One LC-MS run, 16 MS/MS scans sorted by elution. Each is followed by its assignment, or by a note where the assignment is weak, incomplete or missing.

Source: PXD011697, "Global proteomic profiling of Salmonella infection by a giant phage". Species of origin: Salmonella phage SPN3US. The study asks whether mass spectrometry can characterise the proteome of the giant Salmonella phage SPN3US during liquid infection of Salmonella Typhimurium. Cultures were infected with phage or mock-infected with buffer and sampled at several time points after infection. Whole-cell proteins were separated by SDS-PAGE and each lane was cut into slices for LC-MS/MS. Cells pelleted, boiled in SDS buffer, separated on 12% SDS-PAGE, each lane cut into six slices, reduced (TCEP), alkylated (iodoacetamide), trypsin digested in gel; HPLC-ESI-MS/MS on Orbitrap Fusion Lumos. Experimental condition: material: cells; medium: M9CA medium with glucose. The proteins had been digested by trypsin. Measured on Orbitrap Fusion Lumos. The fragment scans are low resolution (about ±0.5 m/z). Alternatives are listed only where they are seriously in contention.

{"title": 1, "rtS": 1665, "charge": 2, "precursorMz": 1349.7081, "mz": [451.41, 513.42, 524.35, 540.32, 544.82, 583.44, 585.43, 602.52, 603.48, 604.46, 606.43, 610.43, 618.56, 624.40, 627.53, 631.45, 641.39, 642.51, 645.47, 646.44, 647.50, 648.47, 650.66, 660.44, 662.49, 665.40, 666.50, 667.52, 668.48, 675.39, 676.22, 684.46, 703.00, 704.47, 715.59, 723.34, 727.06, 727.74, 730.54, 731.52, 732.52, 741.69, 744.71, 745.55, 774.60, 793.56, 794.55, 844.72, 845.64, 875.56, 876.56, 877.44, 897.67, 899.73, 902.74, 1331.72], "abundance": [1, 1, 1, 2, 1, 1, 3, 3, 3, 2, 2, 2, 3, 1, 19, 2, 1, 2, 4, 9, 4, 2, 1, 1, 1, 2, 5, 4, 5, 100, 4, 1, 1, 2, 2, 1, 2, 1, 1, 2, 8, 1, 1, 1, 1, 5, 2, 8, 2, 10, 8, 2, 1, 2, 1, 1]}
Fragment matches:
mz,ion
666.50,y(5)-H2O+
Rank 1: LAGVM[Oxidation]MGTAAGLEIPTMLIAGYFAKR (confidence 0.55)

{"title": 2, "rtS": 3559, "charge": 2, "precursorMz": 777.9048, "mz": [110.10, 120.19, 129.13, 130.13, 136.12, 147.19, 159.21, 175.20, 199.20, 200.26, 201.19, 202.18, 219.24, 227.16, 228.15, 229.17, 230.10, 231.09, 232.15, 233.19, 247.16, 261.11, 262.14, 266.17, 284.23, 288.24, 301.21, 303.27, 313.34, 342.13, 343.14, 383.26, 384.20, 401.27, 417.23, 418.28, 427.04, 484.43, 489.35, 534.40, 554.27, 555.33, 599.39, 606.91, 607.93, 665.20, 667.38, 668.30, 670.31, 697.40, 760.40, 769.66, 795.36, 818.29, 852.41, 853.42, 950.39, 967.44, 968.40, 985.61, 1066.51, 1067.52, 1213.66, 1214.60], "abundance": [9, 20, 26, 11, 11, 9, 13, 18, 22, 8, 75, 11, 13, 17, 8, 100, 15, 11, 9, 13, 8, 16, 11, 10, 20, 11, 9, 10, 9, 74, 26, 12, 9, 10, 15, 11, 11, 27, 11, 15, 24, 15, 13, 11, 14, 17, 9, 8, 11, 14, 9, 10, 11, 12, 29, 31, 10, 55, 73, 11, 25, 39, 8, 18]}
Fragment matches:
mz,ion
110.10,imm. H
120.19,imm. F
175.20,y(1)+
201.19,a(2)+
229.17,b(2)+
232.15,y(2)+
303.27,y(3)+
342.13,b(3)+
417.23,y(4)+
484.43,y(9)++
489.35,b(4)+
554.27,y(5)+
667.38,y(6)+
760.40,b(7)+
795.36,y(7)+
852.41,y(8)+
950.39,y(9)-NH3+
967.44,y(9)+
1066.51,y(10)+
1213.66,y(11)+
Rank 1: DILFVN[Deamidated]GQIHNAGR (confidence 0.90)

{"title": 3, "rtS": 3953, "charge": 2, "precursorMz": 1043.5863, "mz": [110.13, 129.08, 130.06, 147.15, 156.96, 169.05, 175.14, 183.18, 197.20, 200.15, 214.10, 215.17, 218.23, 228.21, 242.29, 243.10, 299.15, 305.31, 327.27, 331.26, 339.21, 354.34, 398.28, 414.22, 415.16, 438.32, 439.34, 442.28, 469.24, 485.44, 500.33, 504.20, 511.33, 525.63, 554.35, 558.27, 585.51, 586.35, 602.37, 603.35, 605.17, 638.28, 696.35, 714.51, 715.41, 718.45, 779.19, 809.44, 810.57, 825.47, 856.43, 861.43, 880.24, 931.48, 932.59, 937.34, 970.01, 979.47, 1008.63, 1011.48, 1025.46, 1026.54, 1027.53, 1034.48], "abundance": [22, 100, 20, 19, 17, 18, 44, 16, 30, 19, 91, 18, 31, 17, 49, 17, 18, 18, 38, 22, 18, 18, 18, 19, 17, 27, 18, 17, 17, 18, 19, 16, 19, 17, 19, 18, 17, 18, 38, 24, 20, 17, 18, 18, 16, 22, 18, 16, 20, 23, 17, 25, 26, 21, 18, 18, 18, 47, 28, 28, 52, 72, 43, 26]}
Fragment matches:
mz,ion
129.08,y(1)-H2O+
147.15,y(1)+
200.15,y(2)-H2O+
214.10,b(2)+
218.23,y(2)+
299.15,a(3)+
327.27,b(3)+
331.26,y(3)+
438.32,b(4)-NH3+
442.28,y(4)-NH3+
602.37,b(5)+
931.48,b(8)+
1026.54,y(9)+
1027.53,y(9)+ isotope
Rank 1: VNLKFEEAKPVLEEQLAK picked at isotope +1 (confidence 0.90)

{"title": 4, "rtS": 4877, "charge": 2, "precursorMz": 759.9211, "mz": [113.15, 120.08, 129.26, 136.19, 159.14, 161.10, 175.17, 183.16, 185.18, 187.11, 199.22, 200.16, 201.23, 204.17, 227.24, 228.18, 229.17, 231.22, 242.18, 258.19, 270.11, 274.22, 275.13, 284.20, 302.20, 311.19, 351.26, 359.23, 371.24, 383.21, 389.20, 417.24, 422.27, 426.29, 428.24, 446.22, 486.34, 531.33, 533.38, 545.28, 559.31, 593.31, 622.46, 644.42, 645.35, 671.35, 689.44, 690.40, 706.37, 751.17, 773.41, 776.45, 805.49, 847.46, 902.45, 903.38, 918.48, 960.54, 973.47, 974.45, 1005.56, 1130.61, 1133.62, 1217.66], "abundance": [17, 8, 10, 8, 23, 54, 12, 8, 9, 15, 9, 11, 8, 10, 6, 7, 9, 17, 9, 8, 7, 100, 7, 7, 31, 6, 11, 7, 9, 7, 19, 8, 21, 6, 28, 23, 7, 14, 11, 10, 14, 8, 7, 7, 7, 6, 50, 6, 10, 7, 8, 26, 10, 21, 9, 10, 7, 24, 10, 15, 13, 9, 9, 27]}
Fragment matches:
mz,ion
120.08,imm. F
161.10,a(1)+
187.11,y(2)-NH3+
204.17,y(2)+
274.22,a(2)+
284.20,b(2)-H2O+
302.20,b(2)+
351.26,y(3)+
371.24,b(3)-H2O+
389.20,b(3)+
422.27,y(4)+
428.24,b(4)-H2O+
446.22,b(4)+
531.33,a(5)+
559.31,b(5)+
644.42,a(6)+
671.35,y(7)-H2O+
689.44,y(7)+
690.40,y(7)+ isotope
751.17,p-H2O++
776.45,y(8)+
847.46,y(9)+
960.54,y(10)+
1130.61,y(12)+
1217.66,y(13)+
Rank 1: [Carbamidomethyl]-MISGILASPGIAFGK (confidence 0.65); alternatively M[Carbamidomethyl]ISGILASPGIAFGK (confidence 0.05)

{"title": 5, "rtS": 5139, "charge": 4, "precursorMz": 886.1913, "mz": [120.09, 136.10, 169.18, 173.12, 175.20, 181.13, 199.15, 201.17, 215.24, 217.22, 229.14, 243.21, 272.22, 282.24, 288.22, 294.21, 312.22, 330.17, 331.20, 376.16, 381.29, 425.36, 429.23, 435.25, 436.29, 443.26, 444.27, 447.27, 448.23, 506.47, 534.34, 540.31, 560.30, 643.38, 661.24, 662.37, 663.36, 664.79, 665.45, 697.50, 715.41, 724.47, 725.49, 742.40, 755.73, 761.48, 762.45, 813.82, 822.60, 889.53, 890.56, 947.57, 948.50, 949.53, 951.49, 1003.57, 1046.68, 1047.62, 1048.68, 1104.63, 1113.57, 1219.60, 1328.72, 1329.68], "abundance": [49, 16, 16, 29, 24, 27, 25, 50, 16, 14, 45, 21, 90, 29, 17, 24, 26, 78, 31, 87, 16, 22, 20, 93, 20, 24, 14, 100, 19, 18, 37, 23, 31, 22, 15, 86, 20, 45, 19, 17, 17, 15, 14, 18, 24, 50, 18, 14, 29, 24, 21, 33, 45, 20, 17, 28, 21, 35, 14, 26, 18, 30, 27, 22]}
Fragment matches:
mz,ion
120.09,imm. F
136.10,imm. Y
175.20,y(1)+
201.17,a(2)+
229.14,b(2)+
272.22,y(2)+
376.16,b(3)+
381.29,y(6)++
429.23,b(4)-H2O+
435.25,y(3)+
436.29,y(3)+ isotope
447.27,b(4)+
448.23,b(4)+ isotope
534.34,y(4)+
560.30,b(5)+
643.38,b(6)-H2O+
661.24,b(6)+
662.37,y(5)+
663.36,y(5)+ isotope
742.40,b(7)-H2O+
761.48,y(6)+
762.45,y(6)+ isotope
822.60,y(14)++
889.53,y(7)+
1003.57,y(8)+
1104.63,y(9)+
1113.57,b(10)+
1219.60,y(10)+
Rank 1: [Acetyl]-ADFAITVEHSPSNVTDATPTLLDTNQVQVYPR (confidence 0.85)

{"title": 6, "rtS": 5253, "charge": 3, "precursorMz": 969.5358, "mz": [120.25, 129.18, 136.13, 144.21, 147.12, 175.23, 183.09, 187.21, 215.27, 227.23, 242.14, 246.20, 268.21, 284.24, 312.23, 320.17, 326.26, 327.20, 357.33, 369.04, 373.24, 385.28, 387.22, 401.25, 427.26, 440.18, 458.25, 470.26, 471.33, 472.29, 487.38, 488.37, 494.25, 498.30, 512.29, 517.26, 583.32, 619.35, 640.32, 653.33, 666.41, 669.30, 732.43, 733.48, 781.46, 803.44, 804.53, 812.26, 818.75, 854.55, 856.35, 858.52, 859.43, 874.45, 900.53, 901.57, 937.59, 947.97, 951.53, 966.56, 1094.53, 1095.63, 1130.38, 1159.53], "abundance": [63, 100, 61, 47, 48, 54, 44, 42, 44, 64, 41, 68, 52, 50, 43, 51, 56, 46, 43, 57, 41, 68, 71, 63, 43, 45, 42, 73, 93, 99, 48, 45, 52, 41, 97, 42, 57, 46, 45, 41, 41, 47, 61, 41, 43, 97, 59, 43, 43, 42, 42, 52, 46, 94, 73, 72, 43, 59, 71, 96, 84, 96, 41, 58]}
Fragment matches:
mz,ion
136.13,imm. Y
147.12,y(1)+
242.14,y(2)-H2O+
320.17,b(2)+
373.24,y(3)+
487.38,y(4)+
619.35,b(5)+
732.43,b(6)+
781.46,b(14)++
803.44,b(7)+
804.53,b(7)+ isotope
874.45,b(16)++
966.56,b(8)+
1094.53,b(9)+
1159.53,y(10)+
Rank 1: YRDALLAYKPGILSGQPLTDM[Oxidation]VNLLK picked at isotope +1 (confidence 0.90)

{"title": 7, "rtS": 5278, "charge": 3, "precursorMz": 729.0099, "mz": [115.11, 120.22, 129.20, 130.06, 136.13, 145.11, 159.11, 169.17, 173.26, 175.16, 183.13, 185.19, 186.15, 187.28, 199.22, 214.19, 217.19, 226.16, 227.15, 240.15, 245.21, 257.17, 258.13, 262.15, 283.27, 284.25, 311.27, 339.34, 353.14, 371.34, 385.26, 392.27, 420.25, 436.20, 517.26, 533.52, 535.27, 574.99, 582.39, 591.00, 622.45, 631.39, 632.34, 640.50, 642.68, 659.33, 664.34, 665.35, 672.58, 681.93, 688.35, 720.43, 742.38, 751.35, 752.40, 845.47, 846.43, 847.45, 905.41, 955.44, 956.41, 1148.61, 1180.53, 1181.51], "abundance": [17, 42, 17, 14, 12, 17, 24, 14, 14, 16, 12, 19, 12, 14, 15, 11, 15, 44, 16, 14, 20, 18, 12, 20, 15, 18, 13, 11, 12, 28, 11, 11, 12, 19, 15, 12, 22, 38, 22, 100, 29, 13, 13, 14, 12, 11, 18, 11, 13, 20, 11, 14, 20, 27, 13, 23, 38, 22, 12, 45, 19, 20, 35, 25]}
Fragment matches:
mz,ion
120.22,imm. F
159.11,imm. W
175.16,y(1)+
262.15,y(2)+ or b(2)+
420.25,a(3)+
436.20,y(4)+
517.26,y(5)-H2O+ or b(4)-H2O+
535.27,y(5)+ or b(4)+
591.00,y(11)++
640.50,y(12)++
664.34,y(6)+
751.35,y(7)+
752.40,y(7)+ isotope
905.41,b(7)+
955.44,y(9)+
956.41,y(9)+ isotope
1180.53,y(11)+
1181.51,y(11)+ isotope
Rank 1: FNWSPSWVPQGFSEVSSSR picked at isotope +1 (confidence 0.99)

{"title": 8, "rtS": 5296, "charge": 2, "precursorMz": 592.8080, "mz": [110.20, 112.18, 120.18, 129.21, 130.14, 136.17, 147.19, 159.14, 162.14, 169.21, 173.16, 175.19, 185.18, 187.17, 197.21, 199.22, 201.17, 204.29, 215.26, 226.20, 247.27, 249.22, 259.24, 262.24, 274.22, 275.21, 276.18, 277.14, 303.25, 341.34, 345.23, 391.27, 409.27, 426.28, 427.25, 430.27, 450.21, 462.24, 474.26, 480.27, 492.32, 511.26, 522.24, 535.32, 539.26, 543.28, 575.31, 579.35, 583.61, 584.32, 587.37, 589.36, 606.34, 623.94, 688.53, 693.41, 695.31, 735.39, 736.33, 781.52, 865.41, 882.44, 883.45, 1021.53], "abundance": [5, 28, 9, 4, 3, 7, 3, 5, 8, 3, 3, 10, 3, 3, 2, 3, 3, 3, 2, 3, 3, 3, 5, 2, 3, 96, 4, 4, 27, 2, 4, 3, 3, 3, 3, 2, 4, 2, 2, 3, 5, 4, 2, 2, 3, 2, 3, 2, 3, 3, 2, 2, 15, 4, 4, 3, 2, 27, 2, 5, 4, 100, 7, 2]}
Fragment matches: no ion series assigned
Rank 1: not identified

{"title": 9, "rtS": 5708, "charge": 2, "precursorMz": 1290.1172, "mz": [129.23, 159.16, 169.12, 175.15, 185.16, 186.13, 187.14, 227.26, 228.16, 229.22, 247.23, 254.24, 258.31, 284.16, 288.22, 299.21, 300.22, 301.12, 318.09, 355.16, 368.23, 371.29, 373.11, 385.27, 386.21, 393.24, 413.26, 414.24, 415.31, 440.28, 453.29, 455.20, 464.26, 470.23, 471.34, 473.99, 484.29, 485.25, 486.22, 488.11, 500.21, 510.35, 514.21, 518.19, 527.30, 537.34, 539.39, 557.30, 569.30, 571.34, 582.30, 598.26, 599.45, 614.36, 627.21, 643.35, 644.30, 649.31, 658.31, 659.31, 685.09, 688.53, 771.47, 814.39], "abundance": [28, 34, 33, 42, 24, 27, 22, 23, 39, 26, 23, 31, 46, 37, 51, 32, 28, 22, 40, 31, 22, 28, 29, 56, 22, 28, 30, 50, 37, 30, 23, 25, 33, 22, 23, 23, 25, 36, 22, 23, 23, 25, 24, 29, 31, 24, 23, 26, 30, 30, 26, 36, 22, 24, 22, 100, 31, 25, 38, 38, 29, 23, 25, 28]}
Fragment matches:
mz,ion
159.16,imm. W
169.12,b(2)-NH3+
175.15,y(1)+
186.13,b(2)+
288.22,y(2)+
299.21,b(3)+
368.23,y(3)-NH3+
385.27,y(3)+
414.24,b(4)+
510.35,b(5)-NH3+
527.30,b(5)+
571.34,y(4)+
598.26,b(6)+
Rank 1: ANLDLASVTPELDM[Oxidation]YDQNWPIR picked at isotope +2 (confidence 0.40); alternatively ANLDLASVTPELDM[Oxidation]YDQN[Deamidated]WPIR picked at isotope +1 (confidence 0.35); alternatively ANLDLASVTPELDM[Oxidation]YDQ[Deamidated]NWPIR picked at isotope +1 (confidence 0.10)

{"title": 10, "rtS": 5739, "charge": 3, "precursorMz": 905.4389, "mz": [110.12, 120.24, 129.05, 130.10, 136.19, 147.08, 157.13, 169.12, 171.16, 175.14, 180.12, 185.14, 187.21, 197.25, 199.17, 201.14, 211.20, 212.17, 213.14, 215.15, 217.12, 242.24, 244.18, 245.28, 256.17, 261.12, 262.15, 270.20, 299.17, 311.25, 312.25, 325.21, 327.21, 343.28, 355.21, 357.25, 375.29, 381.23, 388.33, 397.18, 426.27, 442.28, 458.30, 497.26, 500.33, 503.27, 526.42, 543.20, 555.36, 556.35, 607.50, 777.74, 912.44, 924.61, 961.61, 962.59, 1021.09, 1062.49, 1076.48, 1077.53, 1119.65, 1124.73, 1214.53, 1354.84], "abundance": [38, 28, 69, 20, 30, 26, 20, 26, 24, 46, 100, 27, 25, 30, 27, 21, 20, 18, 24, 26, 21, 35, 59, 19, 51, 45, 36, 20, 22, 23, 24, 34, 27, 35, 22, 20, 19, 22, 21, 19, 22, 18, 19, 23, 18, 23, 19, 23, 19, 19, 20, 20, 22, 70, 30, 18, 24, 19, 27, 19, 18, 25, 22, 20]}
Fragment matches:
mz,ion
110.12,imm. H
136.19,imm. Y
175.14,y(1)+
261.12,b(2)+
312.25,y(2)+
357.25,b(3)-H2O+
375.29,b(3)+
458.30,b(4)-H2O+ or y(3)-NH3+
912.44,y(17)++
1062.49,y(21)++
1076.48,b(22)++
1119.65,y(22)++
1214.53,y(10)+
Rank 1: IM[Oxidation]NTNGAGDGALAALLHDITAN[Deamidated]SYHR picked at isotope +1 (confidence 0.65); alternatively IM[Oxidation]NTN[Deamidated]GAGDGALAALLHDITANSYHR picked at isotope +1 (confidence 0.05)

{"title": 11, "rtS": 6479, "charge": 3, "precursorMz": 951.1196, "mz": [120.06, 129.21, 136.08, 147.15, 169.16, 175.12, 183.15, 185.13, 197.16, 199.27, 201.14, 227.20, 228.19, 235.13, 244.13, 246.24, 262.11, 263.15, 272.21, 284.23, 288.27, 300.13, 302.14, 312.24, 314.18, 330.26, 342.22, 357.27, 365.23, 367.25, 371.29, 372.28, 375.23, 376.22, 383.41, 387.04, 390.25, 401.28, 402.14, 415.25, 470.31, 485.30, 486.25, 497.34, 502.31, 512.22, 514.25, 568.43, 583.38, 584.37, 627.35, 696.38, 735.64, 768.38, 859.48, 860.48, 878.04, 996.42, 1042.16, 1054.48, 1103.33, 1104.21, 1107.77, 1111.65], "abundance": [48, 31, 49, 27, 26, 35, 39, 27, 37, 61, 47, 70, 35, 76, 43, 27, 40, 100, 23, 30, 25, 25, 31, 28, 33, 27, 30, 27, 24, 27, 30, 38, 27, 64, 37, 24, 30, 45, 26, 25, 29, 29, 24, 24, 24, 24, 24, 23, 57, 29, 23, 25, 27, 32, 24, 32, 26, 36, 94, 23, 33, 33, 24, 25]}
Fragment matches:
mz,ion
120.06,imm. F
175.12,y(1)+
201.14,y(3)++
235.13,a(2)+
263.15,b(2)+
288.27,y(2)+
376.22,b(3)+
401.28,y(3)+
485.30,y(4)-NH3+
502.31,y(4)+
768.38,b(6)+
859.48,y(7)+
996.42,b(18)++ or y(8)+
1042.16,y(19)++
1107.77,y(20)++
1111.65,y(9)+
Rank 1: DFIFNMPDSAC[Carbamidomethyl]GLLSADHLDETLLR picked at isotope +1 (confidence 0.90)

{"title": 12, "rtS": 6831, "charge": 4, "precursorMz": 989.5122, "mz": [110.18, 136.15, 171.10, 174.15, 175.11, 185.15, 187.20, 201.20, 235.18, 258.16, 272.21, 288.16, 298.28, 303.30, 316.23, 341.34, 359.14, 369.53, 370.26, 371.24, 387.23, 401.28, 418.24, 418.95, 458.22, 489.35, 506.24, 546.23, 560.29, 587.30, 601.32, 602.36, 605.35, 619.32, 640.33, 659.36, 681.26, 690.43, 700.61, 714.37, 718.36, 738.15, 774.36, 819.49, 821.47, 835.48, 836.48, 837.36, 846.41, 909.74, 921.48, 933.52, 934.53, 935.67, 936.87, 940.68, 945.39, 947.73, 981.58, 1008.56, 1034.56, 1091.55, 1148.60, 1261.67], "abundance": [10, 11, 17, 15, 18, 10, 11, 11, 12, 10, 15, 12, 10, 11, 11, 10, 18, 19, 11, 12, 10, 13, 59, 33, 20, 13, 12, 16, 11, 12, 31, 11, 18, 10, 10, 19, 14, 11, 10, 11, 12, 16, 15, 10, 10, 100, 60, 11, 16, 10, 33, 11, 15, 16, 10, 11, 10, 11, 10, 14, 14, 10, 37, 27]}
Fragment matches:
mz,ion
110.18,imm. H
171.10,b(2)+
175.11,y(1)+
288.16,y(2)+
371.24,b(4)+
418.24,y(7)++
601.32,y(5)+
602.36,y(5)+ isotope
821.47,b(8)+
835.48,y(7)+
836.48,y(7)+ isotope
933.52,y(15)++
934.53,y(8)+ or b(9)+
1091.55,y(28)+++
1148.60,b(11)+
Rank 1: VAVTELAHIVDETLAANNLDRSELDW[Dioxidation]LVPHQANLR (confidence 0.35)

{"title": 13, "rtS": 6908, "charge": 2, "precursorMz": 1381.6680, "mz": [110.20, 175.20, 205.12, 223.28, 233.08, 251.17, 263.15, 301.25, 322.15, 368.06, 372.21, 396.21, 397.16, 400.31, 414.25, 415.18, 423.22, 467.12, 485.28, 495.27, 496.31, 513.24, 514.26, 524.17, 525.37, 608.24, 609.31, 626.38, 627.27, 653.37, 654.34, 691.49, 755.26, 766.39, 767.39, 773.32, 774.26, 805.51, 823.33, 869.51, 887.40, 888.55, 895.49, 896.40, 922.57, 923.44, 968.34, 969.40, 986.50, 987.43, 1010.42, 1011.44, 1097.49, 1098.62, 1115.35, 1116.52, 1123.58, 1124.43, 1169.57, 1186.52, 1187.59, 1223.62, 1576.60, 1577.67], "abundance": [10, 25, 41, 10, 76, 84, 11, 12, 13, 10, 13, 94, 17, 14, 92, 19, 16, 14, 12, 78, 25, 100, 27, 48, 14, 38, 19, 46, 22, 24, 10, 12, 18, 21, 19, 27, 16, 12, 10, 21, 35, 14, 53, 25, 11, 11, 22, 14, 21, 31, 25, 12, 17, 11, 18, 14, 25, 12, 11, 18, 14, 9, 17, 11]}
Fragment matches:
mz,ion
110.20,imm. H
175.20,y(1)+
223.28,a(2)+
233.08,b(2)-H2O+
251.17,b(2)+
322.15,y(2)+
396.21,b(3)-H2O+
397.16,b(3)-H2O+ isotope
414.25,b(3)+
415.18,b(3)+ isotope
423.22,y(3)+
485.28,a(4)+
495.27,b(4)-H2O+
496.31,b(4)-H2O+ isotope
513.24,b(4)+
514.26,b(4)+ isotope
524.17,y(4)+
608.24,b(5)-H2O+
609.31,b(5)-H2O+ isotope
626.38,b(5)+
627.27,b(5)+ isotope
653.37,y(5)+
654.34,y(5)+ isotope
766.39,y(6)+
773.32,b(6)+
774.26,b(6)+ isotope
869.51,b(7)-H2O+
887.40,b(7)+
888.55,b(7)+ isotope
895.49,y(7)+
896.40,y(7)+ isotope
986.50,b(8)+
1010.42,y(8)+
1011.44,y(8)+ isotope
1097.49,b(9)-H2O+
1098.62,b(9)-H2O+ isotope
1123.58,y(9)+
1124.43,y(9)+ isotope
1169.57,b(10)-NH3+
1186.52,b(10)+
1187.59,b(10)+ isotope
Rank 1: [Acetyl]-AHYVLM[Oxidation]NVEAPQEVIDELETTFR (confidence 0.85)

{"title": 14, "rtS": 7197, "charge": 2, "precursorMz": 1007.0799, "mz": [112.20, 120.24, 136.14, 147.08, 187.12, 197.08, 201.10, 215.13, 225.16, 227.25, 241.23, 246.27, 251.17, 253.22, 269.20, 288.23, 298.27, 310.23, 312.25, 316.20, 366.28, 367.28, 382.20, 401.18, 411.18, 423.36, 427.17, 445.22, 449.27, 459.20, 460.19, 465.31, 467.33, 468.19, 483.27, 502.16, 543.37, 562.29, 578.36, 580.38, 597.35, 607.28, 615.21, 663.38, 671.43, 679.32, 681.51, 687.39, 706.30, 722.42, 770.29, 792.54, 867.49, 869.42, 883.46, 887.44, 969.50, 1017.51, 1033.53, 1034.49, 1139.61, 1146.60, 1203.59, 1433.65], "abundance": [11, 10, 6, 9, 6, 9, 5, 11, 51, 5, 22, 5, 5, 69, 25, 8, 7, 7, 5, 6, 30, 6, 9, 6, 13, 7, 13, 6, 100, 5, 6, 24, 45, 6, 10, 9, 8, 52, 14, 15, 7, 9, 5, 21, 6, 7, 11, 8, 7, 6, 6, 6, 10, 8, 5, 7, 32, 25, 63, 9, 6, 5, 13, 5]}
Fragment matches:
mz,ion
112.20,a(1)+
147.08,y(1)+
225.16,a(2)+
246.27,y(2)+
253.22,b(2)+
366.28,b(3)+
367.28,b(3)+ isotope
449.27,b(4)-H2O+
460.19,y(4)+
467.33,b(4)+
468.19,b(4)+ isotope
562.29,b(5)-H2O+
580.38,b(5)+
607.28,y(5)+
663.38,b(6)-H2O+
681.51,b(6)+
722.42,y(6)+
792.54,b(7)-H2O+
867.49,b(8)+
1033.53,y(9)+
1034.49,y(9)+ isotope
1146.60,y(10)+
1203.59,y(11)+
1433.65,y(13)+
Rank 1: [Delta:H(2)C(2)]-LIITITEGIPTLDM[Oxidation]LTVK (confidence 0.90)

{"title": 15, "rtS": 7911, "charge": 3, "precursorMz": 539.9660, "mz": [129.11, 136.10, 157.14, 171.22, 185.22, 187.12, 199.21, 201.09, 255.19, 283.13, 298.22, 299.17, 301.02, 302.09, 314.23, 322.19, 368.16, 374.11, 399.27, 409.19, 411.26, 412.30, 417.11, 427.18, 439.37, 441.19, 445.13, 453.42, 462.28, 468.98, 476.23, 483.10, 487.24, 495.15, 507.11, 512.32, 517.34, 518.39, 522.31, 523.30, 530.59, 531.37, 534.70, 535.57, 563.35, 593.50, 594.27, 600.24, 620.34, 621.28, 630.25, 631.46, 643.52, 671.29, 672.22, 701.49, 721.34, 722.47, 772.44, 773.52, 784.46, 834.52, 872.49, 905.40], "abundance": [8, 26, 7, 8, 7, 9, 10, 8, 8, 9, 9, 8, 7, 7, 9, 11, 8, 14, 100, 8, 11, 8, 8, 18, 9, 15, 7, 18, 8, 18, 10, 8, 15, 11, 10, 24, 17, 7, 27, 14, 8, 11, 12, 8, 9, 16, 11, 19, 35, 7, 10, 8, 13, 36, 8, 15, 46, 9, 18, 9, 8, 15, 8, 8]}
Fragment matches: no ion series assigned
Rank 1: no confident match

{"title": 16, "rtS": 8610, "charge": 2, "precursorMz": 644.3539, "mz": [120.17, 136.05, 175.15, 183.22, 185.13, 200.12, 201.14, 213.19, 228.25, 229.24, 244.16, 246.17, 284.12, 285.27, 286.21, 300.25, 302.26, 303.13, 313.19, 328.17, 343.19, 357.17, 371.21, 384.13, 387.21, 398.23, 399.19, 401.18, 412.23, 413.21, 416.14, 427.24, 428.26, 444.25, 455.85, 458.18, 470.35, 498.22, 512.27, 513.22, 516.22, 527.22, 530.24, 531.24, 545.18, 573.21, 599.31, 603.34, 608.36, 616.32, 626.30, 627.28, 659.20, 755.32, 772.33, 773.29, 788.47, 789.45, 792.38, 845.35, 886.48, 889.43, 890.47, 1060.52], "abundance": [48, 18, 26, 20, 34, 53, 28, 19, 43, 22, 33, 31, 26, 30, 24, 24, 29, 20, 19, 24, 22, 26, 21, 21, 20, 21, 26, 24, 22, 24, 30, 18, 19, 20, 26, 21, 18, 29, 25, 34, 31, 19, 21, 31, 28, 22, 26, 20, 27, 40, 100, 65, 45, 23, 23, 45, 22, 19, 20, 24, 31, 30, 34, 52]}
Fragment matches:
mz,ion
175.15,y(1)+
200.12,a(2)+
228.25,b(2)+
313.19,y(2)-H2O+
357.17,b(3)+
387.21,y(6)++
416.14,a(4)+
427.24,b(4)-NH3+ or y(3)-NH3+
444.25,y(3)+ or b(4)+
498.22,b(5)-NH3+
527.22,y(4)-H2O+
531.24,y(9)++
545.18,y(4)+
755.32,y(6)-H2O+
773.29,y(6)+
1060.52,y(9)+
Rank 1: [Acetyl]-KGESALDTIRR (confidence 0.30); alternatively TVVSENVDRLR (confidence 0.20); alternatively K[Acetyl]GESALDTIRR (confidence 0.10)